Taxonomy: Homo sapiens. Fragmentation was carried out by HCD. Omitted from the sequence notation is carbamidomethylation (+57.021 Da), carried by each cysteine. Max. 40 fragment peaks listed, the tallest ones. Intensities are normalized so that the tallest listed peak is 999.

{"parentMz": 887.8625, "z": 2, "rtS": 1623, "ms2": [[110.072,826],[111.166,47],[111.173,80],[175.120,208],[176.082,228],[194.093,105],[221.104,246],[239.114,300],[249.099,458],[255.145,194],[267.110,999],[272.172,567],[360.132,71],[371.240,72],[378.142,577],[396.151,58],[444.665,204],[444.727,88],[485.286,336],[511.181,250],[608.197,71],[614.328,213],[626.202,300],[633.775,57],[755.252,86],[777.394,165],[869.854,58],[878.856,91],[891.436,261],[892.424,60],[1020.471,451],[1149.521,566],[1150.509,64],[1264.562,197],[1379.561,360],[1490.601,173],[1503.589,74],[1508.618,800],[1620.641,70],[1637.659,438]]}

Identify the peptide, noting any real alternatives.
1) HEEDDEENYENVPR (0.99)

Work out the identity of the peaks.
y1 175.12; y2 272.17; y3 371.24; y4 485.29; y5 614.33; y6 777.39; y7 891.44; y8 1020.47; y9 1149.52; y10 1264.56; y11 1379.56; y12 1508.62; y13 1637.66; b2 267.11; b3 396.15; b4 511.18; b5 626.20; b6 755.25; y2-NH3 255.15; y12-H2O 1490.60; y13-NH3 1620.64; b2-H2O 249.10; b3-H2O 378.14; b5-H2O 608.20; a2 239.11; precursor-H2O++ 878.86; Imm-H 110.07

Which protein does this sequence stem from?
Fc receptor-like protein 3 (FCRL3, Q96P31), residues 714 to 727.

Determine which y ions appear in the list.
y1, y2, y3, y4, y5, y6, y7, y8, y9, y10, y11, y12 and y13.

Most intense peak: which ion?
Assignment for m/z 267.110: b2, i.e. the first 2 residues (HE), charge 1+.

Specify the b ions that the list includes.
b2, b3, b4, b5 and b6.